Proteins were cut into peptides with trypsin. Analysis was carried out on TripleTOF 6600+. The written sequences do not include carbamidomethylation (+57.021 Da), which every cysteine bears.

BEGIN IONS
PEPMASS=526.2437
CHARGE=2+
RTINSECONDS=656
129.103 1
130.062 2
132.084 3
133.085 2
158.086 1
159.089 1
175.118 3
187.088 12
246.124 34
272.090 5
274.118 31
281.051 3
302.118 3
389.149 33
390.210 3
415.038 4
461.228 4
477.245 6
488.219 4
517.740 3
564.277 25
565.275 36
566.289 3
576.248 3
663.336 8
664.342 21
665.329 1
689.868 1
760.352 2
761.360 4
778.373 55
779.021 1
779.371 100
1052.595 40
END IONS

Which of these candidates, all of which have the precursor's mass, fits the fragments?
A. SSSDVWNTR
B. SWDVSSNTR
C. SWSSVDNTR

Answer: B

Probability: 99%
Fragment assignments: y1 = 175.118 | a2 = 246.124 | b2 = 274.118 | int(WD) = 302.118 | b3 = 389.149 | y3 = 390.210 | y4 = 477.245 | b4 = 488.219 | prec-17^2 = 517.740 | y5 = 564.277 | y6 = 663.336 | y7-18 = 760.352 | y7-17 = 761.360 | y7 = 778.373